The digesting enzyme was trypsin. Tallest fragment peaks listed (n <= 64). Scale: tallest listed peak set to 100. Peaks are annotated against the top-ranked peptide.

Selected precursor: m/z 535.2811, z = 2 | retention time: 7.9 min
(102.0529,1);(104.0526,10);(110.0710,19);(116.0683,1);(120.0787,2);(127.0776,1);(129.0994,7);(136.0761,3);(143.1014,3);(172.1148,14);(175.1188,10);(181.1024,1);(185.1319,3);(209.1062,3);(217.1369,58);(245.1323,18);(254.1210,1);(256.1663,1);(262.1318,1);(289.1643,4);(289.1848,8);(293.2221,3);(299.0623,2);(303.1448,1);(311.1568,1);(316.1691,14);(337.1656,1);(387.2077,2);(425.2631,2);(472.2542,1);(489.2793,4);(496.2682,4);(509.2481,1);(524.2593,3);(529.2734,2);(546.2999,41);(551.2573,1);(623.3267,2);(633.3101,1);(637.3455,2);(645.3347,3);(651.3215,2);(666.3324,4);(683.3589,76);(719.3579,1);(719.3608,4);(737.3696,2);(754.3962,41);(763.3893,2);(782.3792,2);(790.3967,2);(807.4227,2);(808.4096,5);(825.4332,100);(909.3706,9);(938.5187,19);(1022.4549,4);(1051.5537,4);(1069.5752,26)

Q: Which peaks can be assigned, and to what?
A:
y1: 175.12
y4: 489.28
y5: 546.30
y6: 683.36
y7: 754.40
y8: 825.43
y9: 938.52
b2: 245.13
b3: 316.17
b4: 387.21
y4-NH3: 472.25
y5-NH3: 529.27
y6-NH3: 666.33
y7-NH3: 737.37
y8-H2O: 807.42
y8-NH3: 808.41
a2: 217.14
internal IAA: 256.17
immonium M: 104.05
immonium H: 110.07

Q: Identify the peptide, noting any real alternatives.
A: MIAAHGNSLR, firm

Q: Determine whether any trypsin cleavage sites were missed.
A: No, none.

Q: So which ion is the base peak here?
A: Identity of m/z 825.4332: y8 - the last 8 residues (AAHGNSLR), charge 1+.

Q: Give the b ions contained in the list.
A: b2, b3 and b4.

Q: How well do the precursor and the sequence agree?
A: Error -2.1 ppm vs. calculated m/z 535.2822.